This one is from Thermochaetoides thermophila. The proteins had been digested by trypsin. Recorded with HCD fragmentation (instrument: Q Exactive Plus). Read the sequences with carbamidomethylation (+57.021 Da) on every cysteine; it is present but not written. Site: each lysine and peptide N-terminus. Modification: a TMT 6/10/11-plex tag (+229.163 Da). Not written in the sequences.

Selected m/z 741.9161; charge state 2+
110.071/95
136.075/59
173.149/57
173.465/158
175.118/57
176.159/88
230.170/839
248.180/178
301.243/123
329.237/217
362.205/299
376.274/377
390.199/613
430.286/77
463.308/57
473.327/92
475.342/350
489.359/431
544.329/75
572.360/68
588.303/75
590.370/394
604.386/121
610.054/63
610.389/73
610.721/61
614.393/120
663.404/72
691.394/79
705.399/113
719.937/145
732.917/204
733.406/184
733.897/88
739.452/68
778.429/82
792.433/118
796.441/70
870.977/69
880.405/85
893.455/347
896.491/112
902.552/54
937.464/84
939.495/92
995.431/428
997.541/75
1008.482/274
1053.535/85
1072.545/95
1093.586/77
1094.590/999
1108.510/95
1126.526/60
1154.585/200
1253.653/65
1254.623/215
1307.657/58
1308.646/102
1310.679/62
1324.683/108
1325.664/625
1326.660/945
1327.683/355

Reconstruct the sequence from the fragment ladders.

Precursor neutral mass is 1481.818 Da (m/z 741.9161, charge state 2+).

We read the y series from the C-terminus, starting from water plus a proton (19.018):
y1 376.274: +357.256 = K(+229.16)
y2 475.342: +99.068 = V
y3 590.370: +115.028 = D
y4 705.399: +115.029 = a mass that would fit D
y5 792.433: +87.034 = S
y6 939.495: +147.062 = F
y7 1053.535: +114.040 = N
y8 1154.585: +101.050 = T
What is left from the last y ion to MH+: 328.24 = V with the terminal +229.16

b series, read from the N-terminus, starting from a proton (1.007):
b1 329.237: +328.230 = V with the terminal +229.16
b2 430.286: +101.049 = T
b3 544.329: +114.043 = N
b4 691.394: +147.065 = F
b5 778.429: +87.035 = S
b6 893.455: +115.026 = a mass that would fit D
b7 1008.482: +115.027 = D
MH+ minus water minus the last b ion: 456.33 = a gap consistent with K(+229.16) + V

The steps fix VTNFS<115.026>DVK, where a mass stands for residues that they leave open.

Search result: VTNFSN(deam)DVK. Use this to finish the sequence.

Gap 115.026 -> N(deam) (115.027)
Calculated mass 1481.813 Da; observed 1481.818 Da.

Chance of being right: 0.99
Peak identities:
* 230.170 = whole tag
* 301.243 = a1
* 329.237 = b1
* 376.274 = y1
* 430.286 = b2
* 475.342 = y2
* 544.329 = b3
* 572.360 = y3-H2O
* 590.370 = y3
* 663.404 = a4
* 691.394 = b4
* 705.399 = y4
* 778.429 = b5
* 792.433 = y5
* 893.455 = b6
* 939.495 = y6
* 1008.482 = b7
* 1053.535 = y7
* 1154.585 = y8